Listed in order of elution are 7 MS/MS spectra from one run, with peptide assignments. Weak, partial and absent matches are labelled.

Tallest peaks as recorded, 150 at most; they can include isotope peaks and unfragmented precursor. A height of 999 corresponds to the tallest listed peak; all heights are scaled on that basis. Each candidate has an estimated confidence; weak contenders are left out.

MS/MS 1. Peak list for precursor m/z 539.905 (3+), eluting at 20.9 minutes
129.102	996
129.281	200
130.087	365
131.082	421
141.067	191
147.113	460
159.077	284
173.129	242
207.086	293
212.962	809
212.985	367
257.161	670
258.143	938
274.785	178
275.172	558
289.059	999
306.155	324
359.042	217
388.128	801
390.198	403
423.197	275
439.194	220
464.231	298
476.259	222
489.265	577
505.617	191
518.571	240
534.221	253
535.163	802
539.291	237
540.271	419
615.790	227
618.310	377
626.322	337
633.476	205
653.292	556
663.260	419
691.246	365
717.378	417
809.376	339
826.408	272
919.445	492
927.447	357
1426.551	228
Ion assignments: 289.059: b2; 129.102: y1-H2O; 258.143: y2-NH3; 535.163: b4; 388.128: b3; 257.161: y2-H2O; 489.265: y4; 275.172: y2; 147.113: y1; 663.260: b12-H2O 2+; 390.198: y3; 130.087: y1-NH3; 691.246: b6; 927.447: y8; 809.376: y7-NH3; 626.322: y5; 464.231: y8 2+; 423.197: int AHVD; 826.408: y7; 534.221: precursor-NH3 3+; 518.571: precursor-CH4SO 3+; 615.790: y11 2+; 439.194: int TEAH
ID: HC(triox)VM(ox)GVTEAHVDQK - 0.90
Theoretical neutral mass: 1616.6923 Da
Share of listed intensity explained: 62%
Bond coverage: 10 of 13
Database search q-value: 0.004

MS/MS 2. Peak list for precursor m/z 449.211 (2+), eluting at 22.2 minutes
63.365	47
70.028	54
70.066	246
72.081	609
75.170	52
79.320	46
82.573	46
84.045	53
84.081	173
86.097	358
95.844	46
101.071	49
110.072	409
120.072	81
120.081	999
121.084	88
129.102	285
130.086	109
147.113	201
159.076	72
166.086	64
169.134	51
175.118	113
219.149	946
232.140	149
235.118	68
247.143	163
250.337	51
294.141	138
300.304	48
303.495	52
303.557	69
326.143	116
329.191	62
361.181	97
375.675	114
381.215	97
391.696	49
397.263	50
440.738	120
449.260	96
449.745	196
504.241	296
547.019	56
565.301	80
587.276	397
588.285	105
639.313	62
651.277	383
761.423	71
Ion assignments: 120.081: immonium F; 219.149: a2; 72.081: immonium V; 587.276: y5-CH4SO; 651.277: y5; 504.241: y4; 247.143: b2; 232.140: y2; 294.141: y5-CH4SO 2+; 326.143: y5 2+; 375.675: y6 2+; 175.118: y1; 361.181: y3; 121.084: immonium F isotope; 84.045: immonium E-H2O
ID: FVM(ox)E(me)EGR - 0.85
Theoretical neutral mass: 896.4062 Da
Share of listed intensity explained: 56%
Bond coverage: 6 of 6
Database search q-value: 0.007

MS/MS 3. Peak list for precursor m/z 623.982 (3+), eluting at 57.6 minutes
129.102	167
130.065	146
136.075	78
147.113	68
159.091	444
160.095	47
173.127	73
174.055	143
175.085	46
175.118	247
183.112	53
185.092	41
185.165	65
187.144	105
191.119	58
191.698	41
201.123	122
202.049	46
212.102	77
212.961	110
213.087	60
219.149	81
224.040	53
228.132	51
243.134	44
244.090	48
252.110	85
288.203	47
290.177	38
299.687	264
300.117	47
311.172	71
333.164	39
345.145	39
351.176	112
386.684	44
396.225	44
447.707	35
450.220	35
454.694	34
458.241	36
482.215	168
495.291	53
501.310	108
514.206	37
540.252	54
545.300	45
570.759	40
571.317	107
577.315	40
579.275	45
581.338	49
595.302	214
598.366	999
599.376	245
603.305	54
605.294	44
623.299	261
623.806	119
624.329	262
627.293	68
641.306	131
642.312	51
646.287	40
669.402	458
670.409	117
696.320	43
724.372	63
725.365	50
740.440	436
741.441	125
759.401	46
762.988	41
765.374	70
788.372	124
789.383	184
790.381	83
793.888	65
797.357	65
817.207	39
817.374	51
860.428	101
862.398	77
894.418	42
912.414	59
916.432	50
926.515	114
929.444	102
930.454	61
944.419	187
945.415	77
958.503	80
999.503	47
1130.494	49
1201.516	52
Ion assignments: 598.366: y5; 669.402: y6; 159.091: immonium W; 740.440: y7; 299.687: y5 2+; 175.118: y1; 595.302: b5; 482.215: b4; 741.441: y7 isotope; 201.123: int IS; 670.409: y6 isotope; 351.176: b3; 501.310: y4; 252.110: b2; 958.503: y8; 212.102: int PN; 173.127: int IS-CO; 311.172: int PNV; 765.374: b7-H2O; 912.414: b8; 183.112: int IS-H2O; 1201.516: b10; 581.338: y5-NH3; 1130.494: b9; 288.203: y2; 160.095: immonium W isotope; 894.418: b8-H2O; 333.164: b3-H2O; 458.241: int NVMI; 447.707: b8-H2O 2+
ID: HNVMISTEW(diox)AAPNVLR - 0.65; alternatively HNVM(diox)ISTEWAAPNVLR - 0.15
The peaks do not settle the modification site.

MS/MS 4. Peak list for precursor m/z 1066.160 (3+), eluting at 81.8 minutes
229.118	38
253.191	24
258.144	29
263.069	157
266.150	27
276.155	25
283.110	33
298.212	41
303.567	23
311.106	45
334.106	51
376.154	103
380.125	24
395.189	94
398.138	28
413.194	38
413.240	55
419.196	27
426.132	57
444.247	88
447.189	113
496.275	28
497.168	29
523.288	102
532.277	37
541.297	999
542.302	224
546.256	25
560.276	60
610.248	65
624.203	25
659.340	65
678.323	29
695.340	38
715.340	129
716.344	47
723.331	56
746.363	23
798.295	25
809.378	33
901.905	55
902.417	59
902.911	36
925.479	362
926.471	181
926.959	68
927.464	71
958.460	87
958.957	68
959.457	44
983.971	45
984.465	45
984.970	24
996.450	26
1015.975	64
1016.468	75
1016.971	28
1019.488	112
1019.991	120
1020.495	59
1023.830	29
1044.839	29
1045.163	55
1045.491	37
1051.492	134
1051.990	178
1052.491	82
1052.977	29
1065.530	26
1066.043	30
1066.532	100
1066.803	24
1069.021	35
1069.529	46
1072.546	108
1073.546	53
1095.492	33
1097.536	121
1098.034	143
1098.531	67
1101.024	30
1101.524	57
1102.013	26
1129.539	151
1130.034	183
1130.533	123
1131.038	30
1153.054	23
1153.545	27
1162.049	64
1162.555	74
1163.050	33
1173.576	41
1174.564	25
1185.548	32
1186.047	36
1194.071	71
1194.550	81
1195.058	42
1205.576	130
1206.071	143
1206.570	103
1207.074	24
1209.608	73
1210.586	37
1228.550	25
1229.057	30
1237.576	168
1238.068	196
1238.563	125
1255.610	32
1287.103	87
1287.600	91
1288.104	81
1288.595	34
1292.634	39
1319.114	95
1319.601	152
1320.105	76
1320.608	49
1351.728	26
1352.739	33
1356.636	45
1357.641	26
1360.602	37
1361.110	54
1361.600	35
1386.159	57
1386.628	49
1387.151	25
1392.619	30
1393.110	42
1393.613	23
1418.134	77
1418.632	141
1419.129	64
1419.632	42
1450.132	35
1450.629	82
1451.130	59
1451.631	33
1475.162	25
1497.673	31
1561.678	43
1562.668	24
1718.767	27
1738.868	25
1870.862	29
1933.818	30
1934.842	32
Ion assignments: 541.297: y5; 925.479: y8; 542.302: y5 isotope; 1238.068: y22 2+ isotope; 1130.034: y20 2+ isotope; 1051.990: y18 2+ isotope; 1237.576: y22 2+; 263.069: int DM(ox); 1129.539: y20 2+; 1418.632: y25-CH4SO 2+ isotope; 1051.492: y18 2+; 715.340: y6; 1238.563: y22 2+ 2nd isotope; 1130.533: y20 2+ 2nd isotope; 1072.546: y9; 376.154: int IDM(ox); 523.288: y5-H2O; 1319.114: y23 2+; 444.247: y4; 958.460: y16 2+; 1450.629: y25 2+ isotope; 1052.491: y18 2+ 2nd isotope; 1418.134: y25-CH4SO 2+; 1016.468: y17 2+ isotope; 1209.608: y10; 1194.071: y21 2+; 958.957: y16 2+ isotope; 659.340: b6-CH4SO; 1015.975: y17 2+; 1419.129: y25-CH4SO 2+ 2nd isotope; 560.276: b5; 1451.130: y25 2+ 2nd isotope; 1101.524: y19 2+ isotope; 426.132: int DM(ox)Y; 723.331: b6; 901.905: y15 2+; 413.240: b4; 1073.546: y9 isotope; 716.344: y6 isotope; 311.106: int M(ox)Y; 959.457: y16 2+ 2nd isotope; 1419.632: y25-CH4SO 2+ 3rd isotope; 1393.110: y24 2+ isotope; 298.212: b3; 229.118: int ID; 695.340: a6; 532.277: a5; 1450.132: y25 2+; 1095.492: b10; 1451.631: y25 2+ 3rd isotope; 283.110: int M(ox)Y-CO; 1497.673: y26-H2O 2+; 1392.619: y24 2+; 1131.038: y20 2+ 3rd isotope; 1101.024: y19 2+; 1229.057: y22-H2O 2+ isotope; 678.323: y11-NH3 2+; 258.144: y2-H2O; 496.275: b5-CH4SO; 398.138: int M(ox)YS; 1016.971: y17 2+ 2nd isotope; 266.150: int PPA; 996.450: b9; 1228.550: y22-H2O 2+; 276.155: y2; 380.125: int M(ox)YS-H2O; 1393.613: y24 2+ 2nd isotope
ID: ALIDM(ox)YSEGVADLGEMIM(diox)HFPLC(pam)PPAEK - 0.50; alternatively ALIDM(ox)YSEGVADLGEM(diox)IMHFPLC(pam)PPAEK - 0.40
The peaks do not settle the modification site.
Protein: Glutathione S-transferase A1 (GSTA1, Q28035)
Location: 90-117

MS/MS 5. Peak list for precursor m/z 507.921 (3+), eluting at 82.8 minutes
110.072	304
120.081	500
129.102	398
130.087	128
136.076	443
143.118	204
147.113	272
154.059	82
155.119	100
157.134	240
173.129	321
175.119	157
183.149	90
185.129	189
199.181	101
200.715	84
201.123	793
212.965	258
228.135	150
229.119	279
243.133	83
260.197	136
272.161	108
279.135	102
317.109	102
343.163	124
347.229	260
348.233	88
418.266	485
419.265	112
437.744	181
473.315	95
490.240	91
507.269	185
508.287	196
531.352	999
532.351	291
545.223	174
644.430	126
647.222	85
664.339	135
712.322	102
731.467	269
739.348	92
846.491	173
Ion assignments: 531.352: y5; 201.123: y4-NH3 2+; 418.266: y4; 129.102: y1-H2O; 532.351: y5 isotope; 229.119: int LN(deam); 147.113: y1; 731.467: y7; 347.229: y3; 157.134: int LA-CO; 185.129: int LA; 545.223: b5; 846.491: y8; 228.135: b2; 260.197: y2; 130.087: y1-NH3; 644.430: y6; 343.163: b3; 419.265: y4 isotope; 272.161: int LAS; 348.233: y3 isotope
ID: NLN(deam)SDMDSILASLK - 0.50; alternatively N(deam)LNSDMDSILASLK - 0.45
The peaks do not settle the modification site.

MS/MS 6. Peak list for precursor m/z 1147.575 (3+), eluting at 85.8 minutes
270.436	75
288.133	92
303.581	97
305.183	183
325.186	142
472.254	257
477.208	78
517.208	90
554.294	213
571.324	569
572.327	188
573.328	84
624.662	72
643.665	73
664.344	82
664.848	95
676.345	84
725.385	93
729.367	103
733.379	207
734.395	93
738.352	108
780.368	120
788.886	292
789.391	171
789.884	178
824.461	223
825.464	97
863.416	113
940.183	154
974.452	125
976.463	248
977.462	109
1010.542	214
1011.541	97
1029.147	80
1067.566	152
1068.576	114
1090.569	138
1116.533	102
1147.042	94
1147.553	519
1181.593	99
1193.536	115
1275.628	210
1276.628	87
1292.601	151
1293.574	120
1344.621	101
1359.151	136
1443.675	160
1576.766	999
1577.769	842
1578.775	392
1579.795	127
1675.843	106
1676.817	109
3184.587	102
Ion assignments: 1576.766: y15; 1577.769: y15 isotope; 571.324: b5; 1578.775: y15 2nd isotope; 788.886: y15 2+; 472.254: b4; 976.463: y10; 824.461: b8; 1010.542: b9; 554.294: b5-NH3; 1275.628: y12; 733.379: y8; 572.327: b5 isotope; 305.183: y3; 789.391: y15 2+ isotope; 1067.566: b10; 325.186: b3; 974.452: y19-NH3 2+; 780.368: y15-NH3 2+; 1068.576: b10 isotope; 977.462: y10 isotope; 1675.843: y16; 1011.541: b9 isotope; 825.464: b8 isotope; 725.385: b7; 1276.628: y12 isotope; 573.328: b5 2nd isotope
ID: NPIFVPGVWGPYFSAMVPGFWLNEGGQSVTGK via the M+2 peak - 0.90
Theoretical neutral mass: 3437.6907 Da
Share of listed intensity explained: 64%
Bond coverage: 13 of 31
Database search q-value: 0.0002
Protein: FGGY carbohydrate kinase domain-containing protein (FGGY, A0AAA9TQQ4)
Location: 304-335

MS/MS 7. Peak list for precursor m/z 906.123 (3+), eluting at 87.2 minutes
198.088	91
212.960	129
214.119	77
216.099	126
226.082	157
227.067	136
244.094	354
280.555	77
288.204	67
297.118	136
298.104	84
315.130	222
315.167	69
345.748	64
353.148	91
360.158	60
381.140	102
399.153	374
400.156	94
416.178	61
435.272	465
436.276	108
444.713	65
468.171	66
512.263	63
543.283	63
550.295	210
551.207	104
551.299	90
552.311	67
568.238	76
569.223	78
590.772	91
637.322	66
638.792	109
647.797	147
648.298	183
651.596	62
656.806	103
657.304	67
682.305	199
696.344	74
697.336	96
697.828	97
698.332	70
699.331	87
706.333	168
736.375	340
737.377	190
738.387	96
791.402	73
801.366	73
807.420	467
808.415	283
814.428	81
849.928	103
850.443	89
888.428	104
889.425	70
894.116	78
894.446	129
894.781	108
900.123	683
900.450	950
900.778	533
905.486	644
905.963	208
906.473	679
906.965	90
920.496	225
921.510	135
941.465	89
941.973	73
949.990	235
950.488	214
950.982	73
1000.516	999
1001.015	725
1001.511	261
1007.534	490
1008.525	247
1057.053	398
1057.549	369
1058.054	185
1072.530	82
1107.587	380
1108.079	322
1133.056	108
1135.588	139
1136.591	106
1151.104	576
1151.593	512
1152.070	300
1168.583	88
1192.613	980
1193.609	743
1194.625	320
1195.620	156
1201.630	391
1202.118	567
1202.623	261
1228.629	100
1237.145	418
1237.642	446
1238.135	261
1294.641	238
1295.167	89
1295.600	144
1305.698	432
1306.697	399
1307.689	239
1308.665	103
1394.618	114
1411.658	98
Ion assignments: -
ID: unidentified

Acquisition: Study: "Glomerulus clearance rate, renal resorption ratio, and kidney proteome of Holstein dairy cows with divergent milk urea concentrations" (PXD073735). This sample is of Bos taurus origin. Proteolysis: trypsin. Instrument = Q Exactive HF.